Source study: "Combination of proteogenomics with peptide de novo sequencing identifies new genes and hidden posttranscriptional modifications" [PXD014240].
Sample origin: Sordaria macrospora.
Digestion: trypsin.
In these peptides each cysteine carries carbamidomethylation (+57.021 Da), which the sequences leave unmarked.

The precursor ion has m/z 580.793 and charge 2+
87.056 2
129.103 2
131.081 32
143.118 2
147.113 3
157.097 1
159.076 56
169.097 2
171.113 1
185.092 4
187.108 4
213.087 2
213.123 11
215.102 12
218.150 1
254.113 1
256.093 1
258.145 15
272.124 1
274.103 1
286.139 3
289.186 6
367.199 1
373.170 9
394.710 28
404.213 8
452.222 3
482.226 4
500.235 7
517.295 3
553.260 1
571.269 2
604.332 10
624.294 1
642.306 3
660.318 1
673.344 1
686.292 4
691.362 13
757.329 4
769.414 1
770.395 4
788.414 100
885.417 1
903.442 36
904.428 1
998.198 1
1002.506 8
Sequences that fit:
- SAVDPSSIDAAK (high, 99%)
Formula: C48H81N13O20
Calculated mass: 1159.5721 Da
Bond coverage: 10 of 11
Protein: D-lactate dehydratase (SMACR_04729, A0A8S8ZJI7)
Protein positions: 54-65
Neutral mass: 1159.571 Da
Order not shown by the fragments: S1-A2
Ion assignments:
147.113 y1
218.150 y2
289.186 y3
404.213 y4
517.295 y5
604.332 y6
691.362 y7
788.414 y8
394.710 y8++
903.442 y9
452.222 y9++
1002.506 y10
159.076 b2
258.145 b3
373.170 b4
129.103 y1-H2O
673.344 y7-H2O
770.395 y8-H2O
131.081 a2
143.118 int(AV-CO)
157.097 int(PS-CO)
171.113 int(AV)
185.092 int(PS)
187.108 int(VD-CO)
213.087 int(DP)
215.102 int(VD)
254.113 int(PSS-H2O)
272.124 int(PSS)
286.139 int(AVD)
500.235 int(PSSID)
571.269 int(PSSIDA)